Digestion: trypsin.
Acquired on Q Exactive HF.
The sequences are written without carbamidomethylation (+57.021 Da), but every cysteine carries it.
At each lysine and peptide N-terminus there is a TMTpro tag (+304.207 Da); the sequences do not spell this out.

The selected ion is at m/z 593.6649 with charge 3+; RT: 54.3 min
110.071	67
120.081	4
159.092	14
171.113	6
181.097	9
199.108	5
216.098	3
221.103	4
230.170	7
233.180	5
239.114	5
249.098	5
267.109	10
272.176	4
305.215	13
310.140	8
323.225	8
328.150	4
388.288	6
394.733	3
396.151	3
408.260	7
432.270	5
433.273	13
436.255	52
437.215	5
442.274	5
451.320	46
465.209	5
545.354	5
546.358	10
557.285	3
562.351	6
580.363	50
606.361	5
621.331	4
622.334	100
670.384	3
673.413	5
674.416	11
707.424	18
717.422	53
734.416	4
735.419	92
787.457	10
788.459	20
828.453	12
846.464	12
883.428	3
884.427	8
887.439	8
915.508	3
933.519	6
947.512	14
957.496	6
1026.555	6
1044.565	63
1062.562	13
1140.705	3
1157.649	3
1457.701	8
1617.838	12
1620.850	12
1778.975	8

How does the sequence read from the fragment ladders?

The neutral mass is 1777.973 Da for the 3+ precursor at m/z 593.6649.

y series read C-terminus first; origin at water plus a proton (19.018):
y1 451.320: +432.302 = K(+304.21)
y2 580.363: +129.043 = E
y3 717.422: +137.059 = H
y4 846.464: +129.042 = E
y5 947.512: +101.048 = T
y6 1044.565: +97.053 = P
y7 1157.649: +113.084 = L/I
Remaining mass between the last y ion and MH+: 621.33 = a gap that may be M + W, after taking off the terminal +304.21 (this step gives no order)

b series (read from the N-terminus; start 1.007, a proton):
b1 436.255: +435.248 = M with the terminal +304.21
b2 622.334: +186.079 = W
b3 735.419: +113.085 = L/I
b5 933.519: +198.100 = a gap that may be P + T (this step gives no order)
b6 1062.562: +129.043 = E
Remainder from the last b ion to MH+ minus water: 698.41 = unidentified residues

The spectrum matches MWIPTEHEK, whose calculated mass is 1777.968 Da. The steps do not tell L from I, so the letters chosen there are not shown by the ladders.

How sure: high
Matched peaks: {"b2": 622.334, "b3": 735.419, "Imm-H": 110.071, "y6": 1044.565, "y3": 717.422, "b1": 436.255, "y2": 580.363, "y1": 451.320, "a3": 707.424, "y5": 947.512, "Imm-W": 159.092, "b6": 1062.562, "intact tag": 305.215, "y4-H2O": 828.453, "y4": 846.464, "internal EH": 267.109, "internal PT-H2O": 181.097, "p": 1778.975, "internal PTE-H2O": 310.140, "a1": 408.260, "y2-H2O": 562.351, "y6-H2O": 1026.555, "b5": 933.519, "internal PT-CO": 171.113, "internal PTEH": 465.209, "internal EH-H2O": 249.098, "internal PT": 199.108, "internal EH-CO": 239.114, "internal PTE": 328.150, "b5-H2O": 915.508, "y7": 1157.649, "internal EHE": 396.151}